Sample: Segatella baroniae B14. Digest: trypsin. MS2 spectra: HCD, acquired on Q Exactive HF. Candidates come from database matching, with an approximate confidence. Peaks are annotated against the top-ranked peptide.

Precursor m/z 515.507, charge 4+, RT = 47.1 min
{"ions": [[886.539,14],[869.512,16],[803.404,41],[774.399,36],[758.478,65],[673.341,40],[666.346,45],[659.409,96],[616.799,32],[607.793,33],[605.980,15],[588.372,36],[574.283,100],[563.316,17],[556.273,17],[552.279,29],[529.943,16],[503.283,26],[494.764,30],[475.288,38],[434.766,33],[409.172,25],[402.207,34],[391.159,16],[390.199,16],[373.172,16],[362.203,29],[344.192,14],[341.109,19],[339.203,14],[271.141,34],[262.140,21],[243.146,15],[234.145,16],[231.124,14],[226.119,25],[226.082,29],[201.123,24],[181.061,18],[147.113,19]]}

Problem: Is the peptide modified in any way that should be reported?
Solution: No.

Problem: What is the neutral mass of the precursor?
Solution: Multiplying (m/z − 1.00728) by 4 gives a neutral mass of 2057.999 Da.

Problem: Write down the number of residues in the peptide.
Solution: It has 17 residues.

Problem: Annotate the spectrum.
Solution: 147.113 is y1 | 226.082 is b2-18 | 262.140 is y2 | 341.109 is b3-18 | 373.172 is y3-17 | 390.199 is y3 | 402.207 is y6^2+ | 494.764 is y8^2+ | 503.283 is y4 | 529.943 is y13^3+ | 552.279 is y9^2+ | 605.980 is y15^3+ | 607.793 is y10-18^2+ | 616.799 is y10^2+ | 666.346 is y5 | 673.341 is y11^2+ | 803.404 is y6

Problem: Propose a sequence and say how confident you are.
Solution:
1. ENDLNKLEDGKHYIQDK 0.99
Apparently also in the isolation window: AAQVALLQSK [z=2] - 234.145 is y2 | 271.141 is b3 | 362.203 is y3 | 475.288 is y4 | 588.372 is y5 | 659.409 is y6 | 758.478 is y7 | 886.539 is y8